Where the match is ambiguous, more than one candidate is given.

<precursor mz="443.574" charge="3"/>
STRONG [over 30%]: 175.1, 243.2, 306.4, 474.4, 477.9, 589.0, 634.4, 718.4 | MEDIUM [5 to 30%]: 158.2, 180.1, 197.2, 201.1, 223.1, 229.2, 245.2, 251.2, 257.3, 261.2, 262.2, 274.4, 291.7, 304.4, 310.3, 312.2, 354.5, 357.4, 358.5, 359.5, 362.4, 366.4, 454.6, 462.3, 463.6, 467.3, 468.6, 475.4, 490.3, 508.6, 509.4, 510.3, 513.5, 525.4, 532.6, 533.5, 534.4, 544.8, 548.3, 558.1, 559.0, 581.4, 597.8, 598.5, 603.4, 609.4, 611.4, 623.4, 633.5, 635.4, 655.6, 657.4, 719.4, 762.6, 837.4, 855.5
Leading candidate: FRGELDHVLSR, 0.99
Modifications: none
Chemical formula: C58H93N19O17
Intensity explained: 39%
Bond coverage: 8 of 10
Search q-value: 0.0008
Order not fixed by the main ion series: F1-R2, G3-E4
Annotated peaks: {"y1": 175.1, "y6^3+": 243.2, "y2": 262.2, "y5^2+": 306.4, "y4": 474.4, "y4 13C": 475.4, "b8^2+": 477.9, "b4": 490.3, "y9^2+": 513.5, "b5": 603.4, "y5": 611.4, "b6": 718.4, "b6 13C": 719.4, "b7": 855.5}

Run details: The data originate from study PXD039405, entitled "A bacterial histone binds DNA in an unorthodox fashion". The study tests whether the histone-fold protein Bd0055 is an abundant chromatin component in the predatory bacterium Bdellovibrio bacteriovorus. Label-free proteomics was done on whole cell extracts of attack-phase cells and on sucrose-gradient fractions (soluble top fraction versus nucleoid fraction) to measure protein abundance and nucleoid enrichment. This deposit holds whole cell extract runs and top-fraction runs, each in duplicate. Conditions of this sample: organism: Bdellovibrio bacteriovorus; material: cells; extract: sucrose gradient top fraction (soluble cytosolic proteins); method: LTQ Orbitrap Velos, CID, 120 min stepped gradient. Cleaved with trypsin. Fragmentation was done with CID. Low-resolution MS/MS; allow 0.5 m/z on fragment masses.